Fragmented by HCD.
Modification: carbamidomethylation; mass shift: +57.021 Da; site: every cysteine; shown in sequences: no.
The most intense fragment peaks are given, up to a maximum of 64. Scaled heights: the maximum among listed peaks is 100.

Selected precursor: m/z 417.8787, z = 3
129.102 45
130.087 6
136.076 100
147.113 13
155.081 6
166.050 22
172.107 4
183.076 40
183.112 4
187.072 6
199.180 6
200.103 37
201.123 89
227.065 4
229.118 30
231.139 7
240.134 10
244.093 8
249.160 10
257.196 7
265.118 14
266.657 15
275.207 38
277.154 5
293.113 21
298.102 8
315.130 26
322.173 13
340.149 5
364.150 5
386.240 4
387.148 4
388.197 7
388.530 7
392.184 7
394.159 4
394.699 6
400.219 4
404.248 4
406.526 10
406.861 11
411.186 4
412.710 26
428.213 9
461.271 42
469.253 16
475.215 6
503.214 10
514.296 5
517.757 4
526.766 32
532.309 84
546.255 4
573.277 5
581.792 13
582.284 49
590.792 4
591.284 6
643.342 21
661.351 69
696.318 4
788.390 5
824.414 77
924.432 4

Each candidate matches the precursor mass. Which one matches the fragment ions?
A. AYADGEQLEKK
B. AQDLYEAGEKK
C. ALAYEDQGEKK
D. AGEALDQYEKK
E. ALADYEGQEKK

Option B.

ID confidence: 99%
Fragment matches: 147.113 is y1, 275.207 is y2, 404.248 is y3, 461.271 is y4, 231.139 is y4^2, 532.309 is y5, 266.657 is y5^2, 661.351 is y6, 824.414 is y7, 412.710 is y7^2, 469.253 is y8^2, 526.766 is y9^2, 590.792 is y10^2, 200.103 is b2, 315.130 is b3, 428.213 is b4, 129.102 is y1-H2O, 130.087 is y1-NH3, 257.196 is y2-H2O, 386.240 is y3-H2O, 514.296 is y5-H2O, 643.342 is y6-H2O, 322.173 is y6-H2O^2, 517.757 is y9-H2O^2, 581.792 is y10-H2O^2, 582.284 is y10-NH3^2, 183.076 is b2-NH3, 298.102 is b3-NH3, 411.186 is b4-NH3, 172.107 is a2, 400.219 is a4, 187.072 is internal-GE, 201.123 is internal-DL-CO, 229.118 is internal-DL, 244.093 is internal-QD, 249.160 is internal-LY-CO, 265.118 is internal-YE-CO, 277.154 is internal-LY, 293.113 is internal-YE, 364.150 is internal-YEA, 387.148 is internal-EAGE, 392.184 is internal-DLY, 136.076 is imm Y